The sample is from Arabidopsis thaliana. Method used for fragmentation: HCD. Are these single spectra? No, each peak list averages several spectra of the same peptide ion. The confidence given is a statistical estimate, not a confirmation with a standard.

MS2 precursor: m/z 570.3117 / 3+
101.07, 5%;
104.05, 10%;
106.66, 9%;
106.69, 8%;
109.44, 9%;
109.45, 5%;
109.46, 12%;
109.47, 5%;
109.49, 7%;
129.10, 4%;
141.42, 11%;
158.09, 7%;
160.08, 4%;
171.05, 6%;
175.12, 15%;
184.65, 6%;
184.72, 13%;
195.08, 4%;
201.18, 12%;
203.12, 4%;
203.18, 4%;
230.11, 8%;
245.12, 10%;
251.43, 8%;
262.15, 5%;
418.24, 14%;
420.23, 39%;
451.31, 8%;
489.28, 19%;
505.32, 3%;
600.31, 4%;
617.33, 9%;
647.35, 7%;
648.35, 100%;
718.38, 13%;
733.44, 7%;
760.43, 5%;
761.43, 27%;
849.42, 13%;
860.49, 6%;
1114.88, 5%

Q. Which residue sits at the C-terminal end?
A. Arginine, written R.

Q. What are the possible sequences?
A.
1. (+304.21)-DIDLVMTQAGVSR (99%)

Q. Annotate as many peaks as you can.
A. 175.12: y1; 262.15: y2; 418.24: y4; 489.28: y5; 617.33: y6; 718.38: y7; 849.42: y8; 420.23: b1; 648.35: b3; 761.43: b4; 860.49: b5; 158.09: y1-NH3; 245.12: y2-NH3; 600.31: y6-NH3; 505.32: a2; 733.44: a4; 230.11: internal TQ; 101.07: immonium Q; 104.05: immonium M

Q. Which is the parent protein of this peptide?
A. Nascent polypeptide-associated complex subunit alpha-like protein 2 (At3g49470, Q94JX9), residues 182 to 194; the same sequence is also encoded elsewhere (other genes: 1).

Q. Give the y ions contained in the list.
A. y1, y2, y4, y5, y6, y7 and y8.

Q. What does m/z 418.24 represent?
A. The ion observed at m/z 418.24 is y4. It represents the last 4 residues (GVSR), charge 1+.